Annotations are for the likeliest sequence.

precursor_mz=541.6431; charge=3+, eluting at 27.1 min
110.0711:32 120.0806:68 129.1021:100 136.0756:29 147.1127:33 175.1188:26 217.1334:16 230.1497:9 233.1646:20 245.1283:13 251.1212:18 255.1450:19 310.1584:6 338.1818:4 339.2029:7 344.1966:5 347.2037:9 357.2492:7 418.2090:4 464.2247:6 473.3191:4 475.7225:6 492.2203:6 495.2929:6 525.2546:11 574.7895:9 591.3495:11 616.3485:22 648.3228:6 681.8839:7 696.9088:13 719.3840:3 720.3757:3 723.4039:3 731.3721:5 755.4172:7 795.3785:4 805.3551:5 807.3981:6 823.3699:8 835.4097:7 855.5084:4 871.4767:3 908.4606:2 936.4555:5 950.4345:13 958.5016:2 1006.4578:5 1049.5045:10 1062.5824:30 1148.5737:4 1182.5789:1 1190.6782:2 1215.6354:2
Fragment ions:
147.11  y1
495.29  y4
723.40  y6
1062.58  y9
1190.68  y10
681.88  y12 2+
755.42  y13 2+
129.10  y1-H2O
233.16  a2
120.08  imm(F)
136.08  imm(Y)
Candidate: LFATKPELLDYKGK 99%
Elemental formula: C77H123N17O21; Bonds covered: 7 of 13; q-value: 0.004; From protein: Zinc finger MYM-type protein 4 (ZMYM4, Q5VZL5); Protein positions: 693-706; Precursor neutral mass: 1621.907 Da

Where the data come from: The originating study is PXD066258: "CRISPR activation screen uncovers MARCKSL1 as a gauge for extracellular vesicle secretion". Species of origin: Homo sapiens. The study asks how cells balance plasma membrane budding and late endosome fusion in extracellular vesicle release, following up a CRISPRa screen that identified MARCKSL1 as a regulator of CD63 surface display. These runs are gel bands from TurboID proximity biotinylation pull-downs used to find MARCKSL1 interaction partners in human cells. Digestion protease: trypsin. Frag. method: HCD.